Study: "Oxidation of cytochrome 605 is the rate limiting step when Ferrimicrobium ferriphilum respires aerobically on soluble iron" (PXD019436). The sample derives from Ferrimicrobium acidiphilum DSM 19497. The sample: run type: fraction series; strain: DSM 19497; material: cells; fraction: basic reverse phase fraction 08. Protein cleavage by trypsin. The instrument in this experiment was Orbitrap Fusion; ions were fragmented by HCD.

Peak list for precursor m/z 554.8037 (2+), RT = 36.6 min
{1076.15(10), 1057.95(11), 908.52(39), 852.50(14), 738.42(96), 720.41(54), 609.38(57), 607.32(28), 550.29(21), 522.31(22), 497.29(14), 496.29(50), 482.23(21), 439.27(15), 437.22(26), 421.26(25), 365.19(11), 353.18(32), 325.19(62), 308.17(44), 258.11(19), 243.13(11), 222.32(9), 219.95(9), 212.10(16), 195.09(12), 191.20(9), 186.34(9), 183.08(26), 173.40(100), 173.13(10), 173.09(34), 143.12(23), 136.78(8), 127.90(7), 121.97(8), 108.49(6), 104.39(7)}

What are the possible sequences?
  EAGLELGHIGL: confident, 99%

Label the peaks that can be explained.
738.42  y7
609.38  y6
720.41  y7-H2O
496.29  y5
308.17  int. LGH
908.52  y9
173.09  a2
353.18  b4-H2O
437.22  int. ELGH
183.08  b2-H2O
421.26  y4-H2O
482.23  b5-H2O
258.11  b3
439.27  y4
195.09  int. GH
243.13  int. LE
365.19  int. GHIG